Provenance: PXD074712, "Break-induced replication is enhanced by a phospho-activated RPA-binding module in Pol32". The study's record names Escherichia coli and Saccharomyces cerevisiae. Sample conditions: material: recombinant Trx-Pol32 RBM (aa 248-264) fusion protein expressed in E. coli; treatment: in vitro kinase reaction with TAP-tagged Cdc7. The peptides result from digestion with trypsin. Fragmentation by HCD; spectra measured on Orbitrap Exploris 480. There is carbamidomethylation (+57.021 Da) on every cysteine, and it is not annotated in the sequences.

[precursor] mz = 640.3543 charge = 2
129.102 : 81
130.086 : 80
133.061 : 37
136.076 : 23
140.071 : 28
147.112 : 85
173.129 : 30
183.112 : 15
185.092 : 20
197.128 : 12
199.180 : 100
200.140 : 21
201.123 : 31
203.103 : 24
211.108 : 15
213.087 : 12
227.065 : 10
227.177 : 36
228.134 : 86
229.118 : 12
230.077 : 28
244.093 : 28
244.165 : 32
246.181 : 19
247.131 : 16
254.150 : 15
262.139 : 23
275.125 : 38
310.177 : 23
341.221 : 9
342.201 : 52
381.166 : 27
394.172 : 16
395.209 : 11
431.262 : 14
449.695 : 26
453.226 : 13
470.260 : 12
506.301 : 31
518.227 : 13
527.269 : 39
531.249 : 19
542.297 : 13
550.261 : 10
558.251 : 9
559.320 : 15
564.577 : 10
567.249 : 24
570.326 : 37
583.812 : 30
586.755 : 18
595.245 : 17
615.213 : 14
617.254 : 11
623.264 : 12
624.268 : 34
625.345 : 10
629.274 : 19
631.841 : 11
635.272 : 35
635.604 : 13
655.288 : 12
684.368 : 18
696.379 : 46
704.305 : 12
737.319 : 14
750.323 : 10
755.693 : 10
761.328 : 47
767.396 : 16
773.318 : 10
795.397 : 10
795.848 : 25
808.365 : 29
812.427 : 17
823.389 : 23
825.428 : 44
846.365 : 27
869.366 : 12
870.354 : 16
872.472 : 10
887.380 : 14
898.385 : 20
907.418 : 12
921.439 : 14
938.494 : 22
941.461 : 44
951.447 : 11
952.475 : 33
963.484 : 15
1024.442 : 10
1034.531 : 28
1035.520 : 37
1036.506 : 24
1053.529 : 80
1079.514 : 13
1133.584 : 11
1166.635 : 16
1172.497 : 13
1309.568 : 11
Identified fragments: y(1) (147.112), y(2) (246.181), y(4) (431.262), y(5) (559.320), y(6) (696.379), y(7) (825.428), y(8) (938.494), y(9) (1053.529), y(9)++ (527.269), y(10) (1166.635), y(10)++ (583.812), b(2) (227.177), b(3) (342.201), b(8) (963.484), b(9) (1034.531), b(10) (1133.584), y(1)-H2O (129.102), y(1)-NH3 (130.086), y(5)-NH3 (542.297), y(9)-H2O (1035.520), y(9)-NH3 (1036.506), a(2) (199.180), p-NH3++ (631.841)
Proposed peptide: LLDLEHQNAVK (prob. 99%)
Modifications: none | Theoretical neutral mass: 1278.6932 Da | Precursor error: +0.7 ppm | Bonds covered: 10 of 10 | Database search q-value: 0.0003 | From protein: ATP-dependent RNA helicase RhlE (rhlE, P25888) | Protein positions: 136-146 | Protein's organism: Escherichia coli | Measured neutral mass: 1278.694 Da | Residues the ladder does not order: none